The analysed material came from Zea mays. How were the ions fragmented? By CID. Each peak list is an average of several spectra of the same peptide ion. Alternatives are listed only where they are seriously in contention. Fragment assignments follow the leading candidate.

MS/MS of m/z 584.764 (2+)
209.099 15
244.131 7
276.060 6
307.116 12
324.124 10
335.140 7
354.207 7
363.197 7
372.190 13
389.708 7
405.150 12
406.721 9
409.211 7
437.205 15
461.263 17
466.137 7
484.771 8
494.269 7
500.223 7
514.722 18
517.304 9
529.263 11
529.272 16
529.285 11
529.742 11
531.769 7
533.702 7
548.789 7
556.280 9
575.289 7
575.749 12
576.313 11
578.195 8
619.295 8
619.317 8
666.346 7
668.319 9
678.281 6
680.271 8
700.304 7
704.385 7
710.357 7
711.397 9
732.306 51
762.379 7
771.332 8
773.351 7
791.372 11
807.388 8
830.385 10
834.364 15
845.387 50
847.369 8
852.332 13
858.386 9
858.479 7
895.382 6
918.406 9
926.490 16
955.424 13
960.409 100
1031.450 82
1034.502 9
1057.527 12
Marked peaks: 209.099 (b2), 324.124 (b3), 335.140 (y2), 405.150 (y3-NH3), 409.211 (a4), 437.205 (b4), 575.749 (precursor-H2O++), 732.306 (y5), 834.364 (b7), 845.387 (y6), 960.409 (y7), 1031.450 (y8)
Putative IDs:
1. HADLFYSC(+57.02)R 0.99
PTMs: carbamidomethylation on C8
Chemical formula: C51H73N15O15S
Calculated monoisotopic mass: 1167.5131 Da
Share of listed intensity explained: 44%
Residues whose order the peaks leave open: F5-S7, C8-R9